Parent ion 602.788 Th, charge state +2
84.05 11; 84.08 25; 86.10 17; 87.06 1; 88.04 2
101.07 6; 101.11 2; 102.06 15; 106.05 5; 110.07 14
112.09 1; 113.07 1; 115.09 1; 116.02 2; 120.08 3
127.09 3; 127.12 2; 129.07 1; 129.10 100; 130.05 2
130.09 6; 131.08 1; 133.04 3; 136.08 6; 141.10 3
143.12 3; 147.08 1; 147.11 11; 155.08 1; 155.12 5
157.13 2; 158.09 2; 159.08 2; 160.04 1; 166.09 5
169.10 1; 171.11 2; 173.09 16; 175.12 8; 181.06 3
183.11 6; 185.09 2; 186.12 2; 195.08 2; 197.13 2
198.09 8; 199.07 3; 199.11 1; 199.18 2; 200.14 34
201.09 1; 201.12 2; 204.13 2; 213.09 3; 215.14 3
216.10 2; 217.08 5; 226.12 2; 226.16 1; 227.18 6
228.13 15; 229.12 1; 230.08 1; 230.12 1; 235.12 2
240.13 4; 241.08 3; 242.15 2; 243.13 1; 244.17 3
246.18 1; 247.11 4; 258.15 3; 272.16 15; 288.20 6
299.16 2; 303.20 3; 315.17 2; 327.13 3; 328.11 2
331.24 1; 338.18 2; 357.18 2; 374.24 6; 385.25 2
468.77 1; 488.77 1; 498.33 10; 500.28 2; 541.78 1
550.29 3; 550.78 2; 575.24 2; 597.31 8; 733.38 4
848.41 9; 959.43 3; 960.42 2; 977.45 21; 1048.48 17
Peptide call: [Carbamidomethyl]-VAEDETEAGVK
Reliability: 80%
Competing matches: n/a
Precursor neutral mass: 1203.561 Da
Peak labels: 147.11 is y1 +K, 246.18 is y2 +V, 303.20 is y3 +G, 374.24 is y4 +A, 733.38 is y7 +ETE, 848.41 is y8 +D, 977.45 is y9 +E, 1048.48 is y10 +A, 228.13 is b2 +[Carbamidomethyl]-VA, 357.18 is b3 +E, 130.09 is y1-NH3, 959.43 is y9-H2O, 960.42 is y9-NH3, 129.10 is a1, 200.14 is a2, 101.07 is int(AG-CO), 129.07 is int(AG), 173.09 is int(AE-CO), 201.09 is int(AE), 84.05 is imm E-H2O, 84.08 is imm K-NH3, 88.04 is imm D, 101.11 is imm K, 102.06 is imm E

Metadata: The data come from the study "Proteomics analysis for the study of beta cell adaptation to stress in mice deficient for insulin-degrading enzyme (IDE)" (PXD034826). The specimen is from Mus musculus. Recorded for this sample: strain: NOD; material: pancreatic islets. For digestion, trypsin was used. Source instrument: timsTOF. Fragments with a clear isotope pattern were recalculated as singly charged ions.